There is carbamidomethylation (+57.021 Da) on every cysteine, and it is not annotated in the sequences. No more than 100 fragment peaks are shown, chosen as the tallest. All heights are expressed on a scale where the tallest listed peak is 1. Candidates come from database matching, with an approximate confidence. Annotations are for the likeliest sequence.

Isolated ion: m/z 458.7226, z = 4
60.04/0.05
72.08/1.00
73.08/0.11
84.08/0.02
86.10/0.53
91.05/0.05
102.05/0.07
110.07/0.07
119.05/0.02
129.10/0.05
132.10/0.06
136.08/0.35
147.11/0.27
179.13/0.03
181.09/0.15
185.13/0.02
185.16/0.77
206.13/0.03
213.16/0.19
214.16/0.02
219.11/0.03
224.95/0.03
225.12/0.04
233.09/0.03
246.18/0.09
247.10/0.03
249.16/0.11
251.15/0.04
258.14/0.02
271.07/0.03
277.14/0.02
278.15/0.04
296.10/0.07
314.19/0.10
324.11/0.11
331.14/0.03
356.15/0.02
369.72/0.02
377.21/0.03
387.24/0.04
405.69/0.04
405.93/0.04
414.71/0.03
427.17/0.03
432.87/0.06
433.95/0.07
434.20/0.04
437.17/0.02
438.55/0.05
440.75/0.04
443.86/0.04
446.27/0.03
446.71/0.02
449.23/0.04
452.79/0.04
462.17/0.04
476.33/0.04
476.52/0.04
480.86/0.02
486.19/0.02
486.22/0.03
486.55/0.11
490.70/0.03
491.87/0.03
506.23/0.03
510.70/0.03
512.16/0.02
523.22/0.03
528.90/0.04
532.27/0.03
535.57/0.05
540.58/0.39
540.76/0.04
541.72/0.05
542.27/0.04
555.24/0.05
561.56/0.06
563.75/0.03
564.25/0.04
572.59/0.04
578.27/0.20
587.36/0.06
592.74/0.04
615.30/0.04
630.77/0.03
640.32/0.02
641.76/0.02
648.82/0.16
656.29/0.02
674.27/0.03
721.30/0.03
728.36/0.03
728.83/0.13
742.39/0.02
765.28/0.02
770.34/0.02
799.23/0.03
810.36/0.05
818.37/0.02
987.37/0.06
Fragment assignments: 60.04 imm S, 72.08 imm V, 73.08 imm V isotope, 84.08 imm K-NH3, 86.10 imm L/I, 110.07 imm H, 129.10 y1-H2O+, 136.08 imm Y, 147.11 y1+, 185.16 a2+, 213.16 b2+, 246.18 y2+, 251.15 int LH, 277.14 y7+++, 314.19 y5++, 432.87 y11+++, 433.95 y14++++, 434.20 y14++++ isotope, 486.22 y12+++, 540.58 y13+++, 555.24 y9-NH3++, 563.75 y9++, 564.25 y9++ isotope, 578.27 y14+++, 648.82 y11++, 728.83 y12++, 742.39 y6+, 810.36 y13++
Peptide: VLYCGICHSDLHMVK (confidence 99%)
Molecular formula: C79H126N22O22S3
Precursor error: +1.8 ppm
Cleavages seen: 10 of 14
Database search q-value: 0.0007
Measured neutral mass: 1830.861 Da
Order not fixed by the main ion series: G5-I6, C7-H8, L11-M13

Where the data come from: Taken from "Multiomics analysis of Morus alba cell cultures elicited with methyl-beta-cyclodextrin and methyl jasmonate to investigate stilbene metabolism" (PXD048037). The sample material stems from Morus alba. Sample conditions: material: suspension culture cells; extract: total protein, phenol extraction, tryptic digest. Proteins were digested with trypsin. Spectra from 6550 iFunnel Q-TOF LC/MS, fragmentation method CID.